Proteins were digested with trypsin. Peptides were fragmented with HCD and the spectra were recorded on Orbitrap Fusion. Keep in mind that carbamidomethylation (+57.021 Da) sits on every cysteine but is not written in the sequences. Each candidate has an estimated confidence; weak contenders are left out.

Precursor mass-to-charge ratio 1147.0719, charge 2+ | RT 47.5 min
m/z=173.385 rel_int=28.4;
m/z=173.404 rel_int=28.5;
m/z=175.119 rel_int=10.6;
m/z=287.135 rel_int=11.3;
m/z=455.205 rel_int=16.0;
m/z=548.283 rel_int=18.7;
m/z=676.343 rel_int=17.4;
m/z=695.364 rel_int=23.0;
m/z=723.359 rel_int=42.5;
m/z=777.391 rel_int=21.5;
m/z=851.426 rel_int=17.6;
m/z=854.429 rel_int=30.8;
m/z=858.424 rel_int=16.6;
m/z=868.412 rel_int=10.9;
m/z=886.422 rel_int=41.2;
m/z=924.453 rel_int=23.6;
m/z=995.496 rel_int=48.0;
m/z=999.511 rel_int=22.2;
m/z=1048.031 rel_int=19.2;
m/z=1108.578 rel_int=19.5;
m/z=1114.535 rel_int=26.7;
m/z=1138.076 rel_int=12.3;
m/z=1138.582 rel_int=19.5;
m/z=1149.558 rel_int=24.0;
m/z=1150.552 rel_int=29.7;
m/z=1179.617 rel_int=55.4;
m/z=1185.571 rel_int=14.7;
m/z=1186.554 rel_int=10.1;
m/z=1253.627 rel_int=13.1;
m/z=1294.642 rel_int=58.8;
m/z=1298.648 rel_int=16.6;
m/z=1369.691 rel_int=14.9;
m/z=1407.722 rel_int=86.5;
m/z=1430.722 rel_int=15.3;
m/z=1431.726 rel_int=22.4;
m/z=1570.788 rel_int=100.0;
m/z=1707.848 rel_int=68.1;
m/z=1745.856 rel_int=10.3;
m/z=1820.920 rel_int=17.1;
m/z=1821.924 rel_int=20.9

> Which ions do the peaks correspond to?
175.119 → y1 +R
548.283 → y4 +PFE
676.343 → y6 +GA
777.391 → y7 +T
924.453 → y8 +F
995.496 → y9 +A
1108.578 → y10 +L
1179.617 → y11 +A
1294.642 → y12 +D
1407.722 → y13 +I
1570.788 → y14 +Y
1707.848 → y15 +H
854.429 → y15^2
1820.920 → y16 +L
287.135 → b3 +AQS
723.359 → b6 +WLH
886.422 → b7 +Y
999.511 → b8 +I
1114.535 → b9 +D
1185.571 → b10 +A
1298.648 → b11 +L
1369.691 → b12 +A
1745.856 → b16
695.364 → y13-18^2
455.205 → b4-18
868.412 → b7-18
858.424 → a7
1138.076 → p-18^2
1138.582 → p-18^2 13C
1821.924 → y16 13C

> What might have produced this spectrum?
AQSWLHYIDALAFTGAPFER
Match probability: 99%

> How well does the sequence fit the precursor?
Theoretical m/z 1147.0737; mass error -1.5 ppm.